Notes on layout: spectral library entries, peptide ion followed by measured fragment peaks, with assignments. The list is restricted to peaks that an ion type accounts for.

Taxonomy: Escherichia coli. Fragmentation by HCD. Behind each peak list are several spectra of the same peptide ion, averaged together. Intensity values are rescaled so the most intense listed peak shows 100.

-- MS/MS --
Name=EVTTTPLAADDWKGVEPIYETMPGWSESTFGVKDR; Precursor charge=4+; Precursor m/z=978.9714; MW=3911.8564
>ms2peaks
268.130; 7 int. GVE-H2O
282.182; 11 int. PLA
286.141; 14 int. GVE
290.147; 4 y2+
293.114; 7 int. YE
312.156; 21 b3-H2O+
313.164; 5 b3-H2O+ isotope
330.167; 9 b3+
353.219; 5 int. PLAA
374.208; 5 int. PIY
376.151; 8 int. YET-H2O
394.161; 7 int. YET
413.203; 12 b4-H2O+
418.242; 8 y3+
468.246; 9 int. PLAAD
514.252; 15 b5-H2O+
574.333; 9 y5+
583.273; 9 int. PLAADD
604.299; 5 int. PIYET
721.400; 7 y6+
733.359; 64 y13++
798.881; 10 y14++
822.450; 6 y7+
849.406; 6 y15++
909.481; 14 y8+
913.927; 5 y16++
995.460; 9 y17++
1038.523; 9 y9+
1100.528; 13 y19++
1125.557; 26 y10+
1127.880; 16 y30+++
1243.094; 8 y22++
1311.635; 7 y11+
1368.659; 12 y12+
1448.695; 5 y13-NH3+
1465.712; 100 y13+
1596.753; 8 y14+
1697.807; 7 y15+
Confidence: confident